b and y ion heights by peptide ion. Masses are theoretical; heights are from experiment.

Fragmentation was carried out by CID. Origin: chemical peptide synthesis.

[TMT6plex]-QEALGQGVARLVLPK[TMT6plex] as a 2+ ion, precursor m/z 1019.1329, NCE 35
358.229 5 b1
376.276 16 y1
473.328 82 y2
487.271 12 b2
558.308 14 b3
586.413 17 y3
620.354 5 b10++
671.393 11 b4
676.896 8 b11++
683.940 2 y11++
685.481 4 y4
726.430 13 b12++
728.414 6 b5
740.482 4 y12++
776.001 24 y13++
782.972 27 b13++
798.565 7 y5
831.499 11 b14++
840.522 7 y14++
856.473 9 b6
913.494 7 b7
954.666 21 y6
1025.703 6 y7
1083.600 4 b9
1124.772 2 y8
1181.793 11 y9
1239.701 7 b10
1309.852 3 y10
1352.785 5 b11
1366.873 20 y11
1451.853 29 b12
1479.957 6 y12
1550.994 11 y13
1564.937 100 b13
1661.990 5 b14
1680.037 10 y14

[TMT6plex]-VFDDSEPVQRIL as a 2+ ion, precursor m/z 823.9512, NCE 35
329.239 14 b1
401.287 3 y3
476.307 8 b2
529.346 3 y4
591.334 72 b3
628.414 1 y5
701.862 62 b10++
706.361 100 b4
725.467 75 y6
758.404 27 b11++
793.393 10 b5
854.509 3 y7
922.436 70 b6
941.541 96 y8
1019.488 3 b7
1056.568 58 y9
1118.557 13 b8
1171.595 8 y10
1246.615 5 b9
1318.664 22 y11

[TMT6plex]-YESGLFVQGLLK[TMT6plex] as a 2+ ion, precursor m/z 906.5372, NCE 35
376.276 75 y1
393.234 23 b1
443.800 4 y6++
489.360 56 y2
522.276 69 b2
573.876 1 y8++
602.444 18 y3
609.308 27 b3
645.903 2 y10++
659.465 100 y4
666.330 47 b4
779.414 96 b5
787.524 77 y5
886.592 74 y6
926.482 92 b6
1025.551 91 b7
1033.661 84 y7
1146.745 16 y8
1153.609 72 b8
1203.766 33 y9
1210.631 26 b9
1290.798 71 y10
1323.715 56 b10
1419.841 40 y11
1436.799 62 b11

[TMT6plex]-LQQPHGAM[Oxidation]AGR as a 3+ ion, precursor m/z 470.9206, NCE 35
343.254 2 b1
406.695 1 y8++
417.245 7 b5++
445.756 4 b6++
450.213 100 y4
554.792 1 b8++
578.271 7 y6
599.371 8 b3
618.821 2 b10++
715.330 1 y7

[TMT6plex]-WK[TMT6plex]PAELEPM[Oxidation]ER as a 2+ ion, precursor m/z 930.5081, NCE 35
548.250 43 y4
773.507 43 b2
790.376 14 y6
1070.640 29 b5
1087.509 29 y9
1312.767 100 b7

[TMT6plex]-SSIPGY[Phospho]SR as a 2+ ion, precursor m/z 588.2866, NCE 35
175.119 4 y1
262.151 2 y2
317.202 9 b1
386.673 8 y6++
404.234 30 b2
505.181 2 y3
517.318 82 b3
562.202 25 y4
614.371 2 b4
659.255 100 y5
671.393 6 b5
772.339 15 y6
859.371 17 y7
914.422 6 b6
1001.454 9 b7

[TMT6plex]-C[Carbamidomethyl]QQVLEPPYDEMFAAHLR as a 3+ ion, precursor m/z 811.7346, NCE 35
288.203 1 y2
425.262 2 y3
487.747 1 y8++
496.299 3 y4
518.259 1 b2
567.336 3 y5
646.318 7 b3
675.319 5 y11++
714.405 5 y6
723.845 100 y12++
745.386 13 b4
788.367 4 y13++
845.445 3 y7
858.471 6 b5
974.488 2 y8
987.513 52 b6
1022.501 1 y17++
1073.500 2 b16++
1084.566 2 b7
1089.515 2 y9
1130.042 4 b17++
1349.631 3 y11
1446.683 9 y12

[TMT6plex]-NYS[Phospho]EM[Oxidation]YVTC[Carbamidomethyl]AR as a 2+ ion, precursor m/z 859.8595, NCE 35
246.156 2 y2
344.213 36 b1
406.187 21 y3
458.704 12 y7++
507.234 100 y4
523.226 2 y8++
606.303 27 y5
674.275 9 b3
688.257 7 y10++
769.366 90 y6
803.317 75 b4
916.402 24 y7
950.353 10 b5
1045.444 64 y8
1113.416 18 b6
1212.443 58 y9
1375.506 9 y10
1544.600 10 b10